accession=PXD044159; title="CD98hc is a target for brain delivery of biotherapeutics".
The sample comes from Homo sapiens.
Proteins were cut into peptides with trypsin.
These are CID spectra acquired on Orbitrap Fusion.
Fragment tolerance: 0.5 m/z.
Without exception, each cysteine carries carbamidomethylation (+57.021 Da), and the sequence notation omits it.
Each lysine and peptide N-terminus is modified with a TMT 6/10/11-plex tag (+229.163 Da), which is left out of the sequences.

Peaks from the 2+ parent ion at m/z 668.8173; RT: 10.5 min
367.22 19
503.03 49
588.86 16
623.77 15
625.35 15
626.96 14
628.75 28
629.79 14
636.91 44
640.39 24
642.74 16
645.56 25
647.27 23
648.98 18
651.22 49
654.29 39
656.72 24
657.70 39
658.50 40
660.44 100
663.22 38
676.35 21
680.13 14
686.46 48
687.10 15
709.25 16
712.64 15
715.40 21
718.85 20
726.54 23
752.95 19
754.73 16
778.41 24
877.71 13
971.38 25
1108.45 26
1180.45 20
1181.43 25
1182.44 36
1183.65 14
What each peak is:
  367.22 b(1)
  709.25 y(6)
  715.40 b(4)
Best match: HCTSSSWSR
Est. probability: 90%
Modifications: only the fixed ones
Precursor mass error: +0.6 ppm
Explained intensity: 5%
Backbone bonds with an ion: 3 of 8
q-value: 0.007
From protein: Basement membrane-specific heparan sulfate proteoglycan core protein (HSPG2, P98160)
Residues: 932-940
Neutral mass: 1335.620 Da
Order not shown by the fragments: C2-T3, S5-R9